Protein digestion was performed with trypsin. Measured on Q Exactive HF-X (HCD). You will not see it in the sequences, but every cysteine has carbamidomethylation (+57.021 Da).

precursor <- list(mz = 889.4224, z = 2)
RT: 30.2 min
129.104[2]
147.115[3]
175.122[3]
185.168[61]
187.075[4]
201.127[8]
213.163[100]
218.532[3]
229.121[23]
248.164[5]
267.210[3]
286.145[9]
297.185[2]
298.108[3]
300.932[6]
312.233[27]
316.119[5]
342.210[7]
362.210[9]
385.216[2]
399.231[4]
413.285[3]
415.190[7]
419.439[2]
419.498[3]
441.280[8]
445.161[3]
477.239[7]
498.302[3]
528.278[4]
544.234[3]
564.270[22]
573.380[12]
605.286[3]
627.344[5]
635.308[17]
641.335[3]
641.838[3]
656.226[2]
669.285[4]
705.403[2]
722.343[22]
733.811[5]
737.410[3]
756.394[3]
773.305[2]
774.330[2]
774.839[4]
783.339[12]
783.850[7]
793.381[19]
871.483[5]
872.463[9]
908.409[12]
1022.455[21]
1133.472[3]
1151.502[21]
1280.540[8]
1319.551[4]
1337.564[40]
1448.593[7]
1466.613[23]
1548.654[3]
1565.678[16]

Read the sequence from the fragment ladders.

The precursor has m/z 889.4224 and charge 2+, which gives a neutral mass of 1776.830 Da.

Beginning at water plus a proton (19.018), read the y ions from the C-terminus:
y1 147.115: +128.097 = K
y2 248.164: +101.049 = T
y3 362.210: +114.046 = N
y4 477.239: +115.029 = D
y5 564.270: +87.031 = S
y6 635.308: +71.038 = A
y7 722.343: +87.035 = S
y8 793.381: +71.038 = A
y9 908.409: +115.028 = D
y10 1022.455: +114.046 = N
y11 1151.502: +129.047 = E
y12 1280.540: +129.038 = E
y13 1337.564: +57.024 = G
y14 1466.613: +129.049 = E
y15 1565.678: +99.065 = V
Taking the last y ion from MH+ leaves 212.16 = a gap (could be L/I + V, in either order)

b-ion series, N-terminus onward, starting at 1.007 (a proton):
b2 213.163: +212.156 = a gap (could be L/I + V, in either order)
b3 312.233: +99.070 = V
b4 441.280: +129.047 = E
b5 498.302: +57.022 = G
b6 627.344: +129.042 = E
b7 756.394: +129.050 = E

The steps fix {212.156}VEGEENDASASDNTK, where a mass stands for residues that they leave open.

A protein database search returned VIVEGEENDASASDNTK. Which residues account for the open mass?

212.156 = VI (calculated 212.152)
Total: 1776.801 Da calculated, 1776.830 Da from the precursor.

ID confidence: 99%
Assignments: y1-H2O = 129.104, y1 = 147.115, a2 = 185.168, int(EG) = 187.075, int(VE-CO) = 201.127, b2 = 213.163, int(VE) = 229.121, y2 = 248.164, int(VEG) = 286.145, int(EGE-H2O) = 298.108, b3 = 312.233, int(EGE) = 316.119, int(IVE) = 342.210, y3 = 362.210, int(IVEG) = 399.231, a4 = 413.285, int(VEGE) = 415.190, b4 = 441.280, int(EGEE) = 445.161, y4 = 477.239, b5 = 498.302, y5 = 564.270, b6 = 627.344, y6 = 635.308, y13 2+ = 669.285, y7 = 722.343, y14 2+ = 733.811, b7 = 756.394, y15 2+ = 783.339, y8 = 793.381, y9 = 908.409, y10 = 1022.455, y11 = 1151.502, y12 = 1280.540, y13-H2O = 1319.551, y13 = 1337.564, y14-H2O = 1448.593, y14 = 1466.613, y15-NH3 = 1548.654, y15 = 1565.678